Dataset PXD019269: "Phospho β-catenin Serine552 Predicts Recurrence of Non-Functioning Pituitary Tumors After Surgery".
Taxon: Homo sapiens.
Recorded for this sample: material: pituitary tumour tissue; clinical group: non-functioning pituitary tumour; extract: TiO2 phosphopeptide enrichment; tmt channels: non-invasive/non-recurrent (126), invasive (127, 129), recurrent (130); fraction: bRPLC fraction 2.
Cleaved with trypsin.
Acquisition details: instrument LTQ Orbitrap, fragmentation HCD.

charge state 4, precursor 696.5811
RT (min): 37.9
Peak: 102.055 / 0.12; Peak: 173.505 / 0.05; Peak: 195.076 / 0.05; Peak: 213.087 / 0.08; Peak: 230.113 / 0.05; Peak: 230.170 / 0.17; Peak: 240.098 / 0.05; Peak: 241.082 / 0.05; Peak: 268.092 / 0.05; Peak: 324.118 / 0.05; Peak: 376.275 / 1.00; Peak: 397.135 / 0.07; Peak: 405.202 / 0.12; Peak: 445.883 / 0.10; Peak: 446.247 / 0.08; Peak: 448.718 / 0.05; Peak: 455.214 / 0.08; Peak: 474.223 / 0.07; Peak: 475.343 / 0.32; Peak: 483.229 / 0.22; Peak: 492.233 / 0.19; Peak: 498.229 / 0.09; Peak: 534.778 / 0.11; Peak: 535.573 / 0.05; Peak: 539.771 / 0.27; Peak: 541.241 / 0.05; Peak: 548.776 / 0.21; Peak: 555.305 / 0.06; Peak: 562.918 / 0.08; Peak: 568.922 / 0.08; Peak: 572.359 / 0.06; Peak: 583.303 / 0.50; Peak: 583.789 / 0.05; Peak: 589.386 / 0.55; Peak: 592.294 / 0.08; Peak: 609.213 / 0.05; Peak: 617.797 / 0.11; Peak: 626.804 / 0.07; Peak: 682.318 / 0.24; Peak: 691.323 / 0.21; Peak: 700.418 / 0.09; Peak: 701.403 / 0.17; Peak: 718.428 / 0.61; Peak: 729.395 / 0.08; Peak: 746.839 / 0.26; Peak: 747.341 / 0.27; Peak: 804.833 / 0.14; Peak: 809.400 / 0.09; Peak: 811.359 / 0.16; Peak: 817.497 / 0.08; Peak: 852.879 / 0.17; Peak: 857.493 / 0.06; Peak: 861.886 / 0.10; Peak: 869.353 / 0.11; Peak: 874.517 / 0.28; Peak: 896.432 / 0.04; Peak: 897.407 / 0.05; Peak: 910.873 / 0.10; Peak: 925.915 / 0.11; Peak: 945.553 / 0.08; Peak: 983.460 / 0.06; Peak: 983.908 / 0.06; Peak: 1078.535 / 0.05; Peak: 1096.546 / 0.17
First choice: [+229.1629]-SEHPESSLSS[+79.9663]EEETAGVENVK[+229.1629]
Confidence in the match: probable, 90%
Could also be: [+229.1629]-SEHPESSLS[+79.9663]SEEETAGVENVK[+229.1629] - outside chance, 10%
Same sequence; the site is what is uncertain.
Modifications: a TMT 6/10/11-plex tag on the N-terminus, phosphorylation on S10 and a TMT 6/10/11-plex tag on K21; Molecular formula: C107[13C]8H186N27[15N]2O48P; Precursor error: +0.0 ppm; Matched intensity: 70%; Source protein: Receptor-type tyrosine-protein phosphatase N2 (PTPRN2, Q92932); Protein positions: 428-448; Taxon: Homo sapiens; Measured neutral mass: 2782.295 Da
Peak assignments, assuming the first:
102.055 Imm-E
230.113 int TAG
230.170 whole tag
376.275 y1
405.202 b5++
446.247 b2
448.718 b6++
475.343 y2
483.229 b7-H2O++
492.233 b7++
539.771 b8-H2O++
548.776 b8++
555.305 a3
572.359 y3-NH3
583.303 b3
589.386 y3
592.294 b9++
626.804 b10-H3PO4++
691.323 b11-H3PO4++
700.418 y4-H2O
701.403 y4-NH3
718.428 y4
804.833 b12++
809.400 b5
817.497 y5
857.493 y6-NH3
869.353 b13++
874.517 y6
896.432 b6
910.873 b14-H2O++
945.553 y7
983.460 b7
983.908 b16++
1078.535 b8-H2O
1096.546 b8